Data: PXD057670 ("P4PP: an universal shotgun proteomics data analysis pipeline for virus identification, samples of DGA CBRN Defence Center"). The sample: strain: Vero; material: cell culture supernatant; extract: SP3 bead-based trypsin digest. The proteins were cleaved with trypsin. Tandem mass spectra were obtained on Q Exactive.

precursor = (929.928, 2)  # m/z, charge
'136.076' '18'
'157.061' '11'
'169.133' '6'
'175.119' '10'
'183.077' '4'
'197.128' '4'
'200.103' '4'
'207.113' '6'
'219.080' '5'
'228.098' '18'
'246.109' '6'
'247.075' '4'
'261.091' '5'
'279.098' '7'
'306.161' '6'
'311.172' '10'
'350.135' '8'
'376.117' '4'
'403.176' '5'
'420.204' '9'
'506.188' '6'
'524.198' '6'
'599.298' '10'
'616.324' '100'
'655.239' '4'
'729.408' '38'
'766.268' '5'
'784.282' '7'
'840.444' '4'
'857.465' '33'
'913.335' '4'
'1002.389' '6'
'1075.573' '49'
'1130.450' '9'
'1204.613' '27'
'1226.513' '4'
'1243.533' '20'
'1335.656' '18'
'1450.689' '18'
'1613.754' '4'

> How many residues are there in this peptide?
16 amino acid residues.

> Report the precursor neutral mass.
The calculation (m/z − 1.00728) × 2 returns 1857.841 Da.

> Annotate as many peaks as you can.
175.119 [y1 +R]; 306.161 [y2 +M]; 420.204 [y3 +N]; 616.324 [y5 +PV]; 729.408 [y6 +L]; 857.465 [y7 +Q]; 1075.573 [y9 +FA]; 1204.613 [y10 +E]; 1335.656 [y11 +M]; 1450.689 [y12 +D]; 1613.754 [y13 +Y]; 246.109 [b3 +SSA]; 524.198 [b5 +YD]; 655.239 [b6 +M]; 784.282 [b7 +E]; 1002.389 [b9 +FA]; 1130.450 [b10 +Q]; 1243.533 [b11 +L]; 403.176 [y3-NH3]; 599.298 [y5-NH3]; 840.444 [y7-NH3]; 157.061 [b2-H2O]; 228.098 [b3-H2O]; 506.188 [b5-H2O]; 766.268 [b7-H2O]; 913.335 [b8-H2O]; 1226.513 [b11-NH3]; 169.133 [internal-PV-CO]; 197.128 [internal-PV]; 200.103 [internal-AQ]; 219.080 [internal-DM-CO]; 247.075 [internal-DM]; 261.091 [internal-ME]; 279.098 [internal-YD]; 311.172 [internal-PVN]; 350.135 [internal-AYD]; 376.117 [internal-DME]; 136.076 [immonium Y]

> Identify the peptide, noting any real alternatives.
SSAYDMEFAQLPVNMR
Confidence: near certain, 99%

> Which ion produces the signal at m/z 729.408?
mz=729.408; ion=y6; description=the last 6 residues (LPVNMR), charge 1+

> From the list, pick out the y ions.
y1, y2, y3, y5, y6, y7, y9, y10, y11, y12 and y13.

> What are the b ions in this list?
b3, b5, b6, b7, b9, b10 and b11.